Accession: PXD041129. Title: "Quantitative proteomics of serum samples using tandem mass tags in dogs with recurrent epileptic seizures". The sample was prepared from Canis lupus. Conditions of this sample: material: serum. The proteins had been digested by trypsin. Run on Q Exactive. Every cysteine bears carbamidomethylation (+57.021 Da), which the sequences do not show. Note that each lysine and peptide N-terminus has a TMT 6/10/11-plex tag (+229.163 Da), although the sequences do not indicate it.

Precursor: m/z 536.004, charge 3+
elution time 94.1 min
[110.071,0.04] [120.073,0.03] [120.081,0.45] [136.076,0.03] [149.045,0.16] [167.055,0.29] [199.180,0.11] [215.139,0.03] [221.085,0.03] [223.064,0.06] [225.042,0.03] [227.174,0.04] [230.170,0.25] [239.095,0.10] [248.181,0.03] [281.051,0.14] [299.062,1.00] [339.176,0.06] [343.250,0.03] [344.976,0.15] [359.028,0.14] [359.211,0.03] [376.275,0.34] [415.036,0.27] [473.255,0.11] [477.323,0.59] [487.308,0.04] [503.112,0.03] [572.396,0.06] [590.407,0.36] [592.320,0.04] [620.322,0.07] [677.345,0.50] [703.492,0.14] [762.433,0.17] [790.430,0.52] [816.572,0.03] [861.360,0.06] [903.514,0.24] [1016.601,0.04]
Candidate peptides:
1) ENFGILLLTK [0.99]
Mods: only the fixed ones
Molecular formula: C70[13C]8H130N14[15N]2O19
Calculated monoisotopic mass: 1604.9907 Da
Intensity explained: 60%
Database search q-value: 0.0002
Precursor neutral mass: 1604.990 Da
Order not shown by the fragments: none
Peak labels:
[110.071,0.04][unassigned] [120.073,0.03][unassigned] [120.081,0.45][imm F] [136.076,0.03][unassigned] [149.045,0.16][unassigned] [167.055,0.29][unassigned] [199.180,0.11][int(IL-28)] [215.139,0.03][int(LT)] [221.085,0.03][unassigned] [223.064,0.06][unassigned] [225.042,0.03][unassigned] [227.174,0.04][int(IL)] [230.170,0.25][cleaved tag] [239.095,0.10][unassigned] [248.181,0.03][unassigned] [281.051,0.14][unassigned] [299.062,1.00][unassigned] [339.176,0.06][unassigned] [343.250,0.03][unassigned] [344.976,0.15][unassigned] [359.028,0.14][unassigned] [359.211,0.03][b1] [376.275,0.34][y1] [415.036,0.27][unassigned] [473.255,0.11][b2] [477.323,0.59][y2] [487.308,0.04][unassigned] [503.112,0.03][unassigned] [572.396,0.06][y3-18] [590.407,0.36][y3] [592.320,0.04][unassigned] [620.322,0.07][b3] [677.345,0.50][b4] [703.492,0.14][y4] [762.433,0.17][a5] [790.430,0.52][b5] [816.572,0.03][y5] [861.360,0.06][unassigned] [903.514,0.24][b6] [1016.601,0.04][b7]